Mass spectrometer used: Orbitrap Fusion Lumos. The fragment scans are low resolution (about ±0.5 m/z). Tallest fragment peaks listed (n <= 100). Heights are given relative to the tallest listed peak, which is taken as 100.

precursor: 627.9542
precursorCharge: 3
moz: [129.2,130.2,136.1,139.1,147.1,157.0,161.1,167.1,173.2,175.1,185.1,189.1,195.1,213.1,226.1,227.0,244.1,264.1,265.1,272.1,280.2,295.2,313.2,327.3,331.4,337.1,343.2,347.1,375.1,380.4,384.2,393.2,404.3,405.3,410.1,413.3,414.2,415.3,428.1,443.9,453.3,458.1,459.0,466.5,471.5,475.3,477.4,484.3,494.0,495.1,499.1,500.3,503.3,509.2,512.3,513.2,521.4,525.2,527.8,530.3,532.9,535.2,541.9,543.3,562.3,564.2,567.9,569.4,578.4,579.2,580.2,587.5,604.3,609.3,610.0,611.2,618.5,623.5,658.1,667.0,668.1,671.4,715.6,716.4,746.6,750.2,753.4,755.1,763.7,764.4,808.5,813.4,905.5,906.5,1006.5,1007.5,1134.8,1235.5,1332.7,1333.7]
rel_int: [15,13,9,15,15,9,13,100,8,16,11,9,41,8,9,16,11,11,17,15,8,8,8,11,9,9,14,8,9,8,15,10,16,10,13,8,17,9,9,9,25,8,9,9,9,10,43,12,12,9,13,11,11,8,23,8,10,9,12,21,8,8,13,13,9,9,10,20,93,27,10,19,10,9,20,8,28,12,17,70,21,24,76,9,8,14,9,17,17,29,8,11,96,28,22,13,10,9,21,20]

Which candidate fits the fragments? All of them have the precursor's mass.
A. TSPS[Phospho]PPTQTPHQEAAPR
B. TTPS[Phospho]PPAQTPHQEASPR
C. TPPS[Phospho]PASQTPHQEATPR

Answer: A
Looking at matched b and y ions, we get 20 for A, 5 for B and 4 for C.

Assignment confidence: high
Other contenders: TS[Phospho]PSPPTQTPHQEAAPR (very low)
Peaks accounted for (top candidate): y8 905.5, y13 2+ 715.6, y12 2+ 667.0, y13 3+ 477.4, y8 isotope 906.5, y11 2+ 618.5, y8 2+ 453.3, y6 671.4, y9 1006.5, y12 1332.7, y12 isotope 1333.7, y4 414.2, y1 175.1, y2 or y5 2+ 272.1, y3 343.2, y9 isotope 1007.5, y5 543.3, y10 2+ 567.9, b2 189.1, y11 1235.5, y7 808.5